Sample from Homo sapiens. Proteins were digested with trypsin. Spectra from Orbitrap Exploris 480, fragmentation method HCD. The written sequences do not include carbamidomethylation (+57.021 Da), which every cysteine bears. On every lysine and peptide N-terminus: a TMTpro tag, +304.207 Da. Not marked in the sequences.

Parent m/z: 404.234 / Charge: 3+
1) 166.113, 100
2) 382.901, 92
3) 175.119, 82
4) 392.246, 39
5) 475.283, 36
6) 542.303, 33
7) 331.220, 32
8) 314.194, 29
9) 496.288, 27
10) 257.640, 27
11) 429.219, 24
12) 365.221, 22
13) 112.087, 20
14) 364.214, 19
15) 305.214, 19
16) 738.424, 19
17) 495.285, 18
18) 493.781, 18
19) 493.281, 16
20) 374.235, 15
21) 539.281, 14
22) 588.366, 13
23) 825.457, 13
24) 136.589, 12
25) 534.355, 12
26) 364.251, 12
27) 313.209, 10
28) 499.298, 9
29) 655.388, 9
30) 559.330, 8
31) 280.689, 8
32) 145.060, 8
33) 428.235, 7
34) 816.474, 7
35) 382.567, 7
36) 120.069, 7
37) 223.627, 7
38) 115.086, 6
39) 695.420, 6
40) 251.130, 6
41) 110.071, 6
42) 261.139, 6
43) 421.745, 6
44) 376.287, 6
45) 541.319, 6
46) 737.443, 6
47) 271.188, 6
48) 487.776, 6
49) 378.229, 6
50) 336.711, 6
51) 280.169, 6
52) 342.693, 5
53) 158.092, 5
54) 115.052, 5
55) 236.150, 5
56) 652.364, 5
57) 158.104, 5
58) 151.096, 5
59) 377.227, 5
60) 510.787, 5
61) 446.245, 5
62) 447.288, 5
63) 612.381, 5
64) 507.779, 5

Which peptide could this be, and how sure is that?
1. SM(ox)IIDRR, 0.99

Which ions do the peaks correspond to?
y1 +R: 175.119
y2 +R: 331.220
y2^2: 166.113
y3 +D: 446.245
y3^2: 223.627
y4 +I: 559.330
y4^2: 280.169
y5^2 +I: 336.711
b1 +S: 392.246
b2 +M(ox): 539.281
b3 +I: 652.364
y1-NH3: 158.092
y2-H2O: 313.209
y2-NH3: 314.194
y3-H2O: 428.235
y3-NH3: 429.219
y4-H2O: 541.319
y4-NH3: 542.303
y5-NH3: 655.388
b2-CH4SO: 475.283
b3-CH4SO: 588.366
b5-CH4SO: 816.474
a1: 364.251
parent-CH4SO^3: 382.901
R-NH3 immonium: 112.087
cleaved tag: 305.214

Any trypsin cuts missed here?
1 skipped, after R6.

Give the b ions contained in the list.
b1, b2 and b3.

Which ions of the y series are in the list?
y1, y2, y3, y4 and y5.